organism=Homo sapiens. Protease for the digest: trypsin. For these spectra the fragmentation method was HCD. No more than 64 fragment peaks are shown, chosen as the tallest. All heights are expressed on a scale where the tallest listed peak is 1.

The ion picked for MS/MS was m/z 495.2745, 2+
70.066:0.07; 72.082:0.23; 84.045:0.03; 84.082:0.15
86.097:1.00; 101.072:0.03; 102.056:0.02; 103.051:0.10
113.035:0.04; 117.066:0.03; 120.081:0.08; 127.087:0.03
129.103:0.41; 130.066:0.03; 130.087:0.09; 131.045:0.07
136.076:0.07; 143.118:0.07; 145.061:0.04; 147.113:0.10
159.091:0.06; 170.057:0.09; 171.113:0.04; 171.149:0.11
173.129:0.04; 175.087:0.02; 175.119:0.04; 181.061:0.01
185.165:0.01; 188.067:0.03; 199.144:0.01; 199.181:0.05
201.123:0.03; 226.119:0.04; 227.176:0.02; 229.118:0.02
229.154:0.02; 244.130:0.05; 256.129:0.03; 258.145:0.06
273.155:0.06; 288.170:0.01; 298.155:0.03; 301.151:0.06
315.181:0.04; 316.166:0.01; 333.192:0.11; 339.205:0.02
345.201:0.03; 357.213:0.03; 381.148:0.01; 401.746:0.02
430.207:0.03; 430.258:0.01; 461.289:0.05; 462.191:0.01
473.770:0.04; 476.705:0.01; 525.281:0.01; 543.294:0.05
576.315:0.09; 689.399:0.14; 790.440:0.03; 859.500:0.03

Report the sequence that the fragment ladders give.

The 2+ precursor ion, m/z 495.2745, has neutral mass 988.534 Da.

y series, read from the C-terminus, beginning at water plus a proton (19.018):
y1 147.113: +128.095 = K
y2 333.192: +186.079 = W
y3 461.289: +128.097 = K
y4 576.315: +115.026 = D
y5 689.399: +113.084 = L/I
y7 859.500: +170.101 = possibly A + V, or G + L/I
Interval from the last y ion to the full peptide (MH+): 130.04 = S with the terminal +43.01

b series | from N-terminus | start H+ (1.007):
b1 131.045: +130.038 = S with the terminal +43.01
b2 188.067: +57.022 = G
b3 301.151: +113.084 = L/I

[+43.0058]-SGLLDKWK matches; calculated mass 988.534 Da. These steps cannot tell L from I.

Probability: 0.99
Explained peaks: 86.097 Imm-L/I, 129.103 y1-H2O, 84.082 Imm-K-NH3, 689.399 y5, 333.192 y2, 147.113 y1, 103.051 a1, 170.057 b2-H2O, 130.087 y1-NH3, 576.315 y4, 131.045 b1, 143.118 int GL-CO, 301.151 b3, 273.155 a3, 159.091 Imm-W, 244.130 int DK, 461.289 y3, 543.294 int LDKW, 199.181 int LL-CO, 171.113 int GL, 315.181 y2-H2O, 357.213 int LDK, 859.500 y7, 201.123 int LD-CO, 430.207 int DKW, 188.067 b2, 345.201 y5²⁺, 229.118 int LD, 227.176 int LL, 401.746 y6²⁺, 430.258 y7²⁺, 316.166 y2-NH3